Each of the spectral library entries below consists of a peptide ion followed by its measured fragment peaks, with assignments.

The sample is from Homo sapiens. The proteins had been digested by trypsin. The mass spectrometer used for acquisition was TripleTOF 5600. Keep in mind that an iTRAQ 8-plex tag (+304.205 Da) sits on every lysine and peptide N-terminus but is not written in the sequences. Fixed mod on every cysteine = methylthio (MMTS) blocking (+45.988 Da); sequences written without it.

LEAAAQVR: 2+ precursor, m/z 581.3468
136.079;4
139.086;3
141.094;6
142.099;2
143.103;9
145.104;9
147.109;6
149.116;2
158.091;3 [y_1-NH3]
159.102;2
161.111;3
162.093;2
163.106;3
175.122;6 [y_1]
188.112;2
200.108;2
201.087;2
201.182;22
203.184;7
205.191;4
215.129;2
219.193;6
221.196;3
223.199;2
243.139;2
274.188;2 [y_2]
304.230;4
305.210;7 [cleaved tag]
315.187;2
368.187;2
390.303;3 [a_1]
417.296;2
418.294;15 [b_1]
434.267;3
440.277;2
451.317;11
468.276;7
544.312;3 [y_5]
547.344;3 [b_2]
553.355;3
563.347;3
564.385;4
566.348;2
611.342;4
615.353;10 [y_6]
618.367;3 [b_3]
689.411;3 [b_4]
744.398;11 [y_7]
745.436;2
840.495;2
857.482;20
859.509;2
888.501;2 [b_6]
941.496;2
943.548;3
944.518;4
997.570;2
1013.591;3
1017.606;3
1018.544;2
1019.631;3
1021.612;2
1097.682;2
1161.691;100 [p]
How sure: 99%

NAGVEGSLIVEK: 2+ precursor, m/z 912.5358
139.088;4
141.099;6
143.106;12
145.109;13
147.113;9
159.104;4
163.110;3
201.184;30
202.194;4
203.188;8
205.193;5
219.195;19
221.195;6
223.203;4
305.214;7 [cleaved tag]
344.176;3
362.185;3
390.292;2
418.304;10
419.255;25 [b_1]
451.318;21 [y_1]
452.306;5
490.279;8
547.315;9 [b_3]
548.305;6
580.364;11 [y_2]
618.392;5 [a_4]
629.364;2 [b_4-NH3]
645.420;3
646.381;17 [b_4]
679.416;9 [y_3]
747.428;6 [a_5]
748.466;2
775.438;7 [b_5]
792.513;7 [y_4]
832.455;3 [b_6]
891.506;2
901.479;3 [b_7-H2O]
902.454;4 [b_7-NH3]
905.630;5
919.429;3
919.500;4
920.478;4
1004.597;4
1032.548;12 [b_8]
1033.573;2
1049.644;5 [y_7]
1145.662;9 [b_9]
1146.641;6
1178.681;6 [y_8]
1179.715;3
1244.720;3 [b_10]
1277.787;4 [y_9]
1334.694;2
1334.809;4 [y_10]
1335.732;2
1373.751;3 [b_11]
1405.697;2
1405.823;4 [y_11]
1519.863;24
1521.841;6
1758.999;7
1807.029;16
1825.066;100
How sure: 99%